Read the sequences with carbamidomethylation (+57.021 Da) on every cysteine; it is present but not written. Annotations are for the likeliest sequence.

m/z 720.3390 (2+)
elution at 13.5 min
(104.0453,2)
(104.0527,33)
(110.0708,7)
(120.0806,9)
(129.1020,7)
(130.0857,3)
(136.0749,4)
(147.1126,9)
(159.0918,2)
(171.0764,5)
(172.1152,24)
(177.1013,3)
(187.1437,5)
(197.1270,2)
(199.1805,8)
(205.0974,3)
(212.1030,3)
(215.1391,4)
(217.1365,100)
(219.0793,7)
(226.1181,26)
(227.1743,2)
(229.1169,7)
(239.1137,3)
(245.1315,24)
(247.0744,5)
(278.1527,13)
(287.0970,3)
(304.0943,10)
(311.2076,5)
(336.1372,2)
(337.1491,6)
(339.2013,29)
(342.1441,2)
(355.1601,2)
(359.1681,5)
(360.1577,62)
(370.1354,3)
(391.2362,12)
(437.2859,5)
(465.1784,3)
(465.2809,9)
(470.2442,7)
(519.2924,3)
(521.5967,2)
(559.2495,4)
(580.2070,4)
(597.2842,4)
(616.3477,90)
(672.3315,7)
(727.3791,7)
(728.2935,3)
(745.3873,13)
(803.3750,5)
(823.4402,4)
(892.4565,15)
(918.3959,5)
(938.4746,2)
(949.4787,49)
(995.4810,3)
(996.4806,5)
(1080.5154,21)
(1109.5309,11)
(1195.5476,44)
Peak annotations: y1 147.1126, y2 278.1527, y3 391.2362, y4 519.2924, y5 616.3477, y6 745.3873, y7 892.4565, y8 949.4787, y9 1080.5154, y10 1195.5476, b2 245.1315, b3 360.1577, y1-H2O 129.1020, y1-NH3 130.0857, y6-H2O 727.3791, b3-H2O 342.1441, a2 217.1365, int. GF-CO 177.1013, int. GF 205.0974, int. DM-CO 219.0793, int. PQ 226.1181, int. LD 229.1169, int. DM 247.0744, int. DMG 304.0943, int. MGF 336.1372, int. EPQ-H2O 337.1491, int. PQI 339.2013, int. EPQ 355.1601, int. MGFE 465.1784, int. PQIM 470.2442, Imm-M 104.0527, Imm-F 120.0806
Assignment: MLDMGFEPQIMK
Est. probability: 99%
Not ruled out: nothing close
Mods: none
Theoretical neutral mass: 1438.6659 Da
Error: -1.7 ppm
Share of listed intensity explained: 80%
Backbone bonds with an ion: 10 of 11
Measured neutral mass: 1438.663 Da

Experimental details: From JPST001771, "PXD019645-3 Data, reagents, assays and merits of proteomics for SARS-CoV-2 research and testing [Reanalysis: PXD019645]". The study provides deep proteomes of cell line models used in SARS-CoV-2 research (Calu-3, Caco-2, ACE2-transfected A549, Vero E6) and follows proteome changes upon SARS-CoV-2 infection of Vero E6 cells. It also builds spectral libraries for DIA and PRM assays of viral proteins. The sample: material: cells. The protease used was trypsin. Spectra were acquired on Orbitrap Fusion Lumos.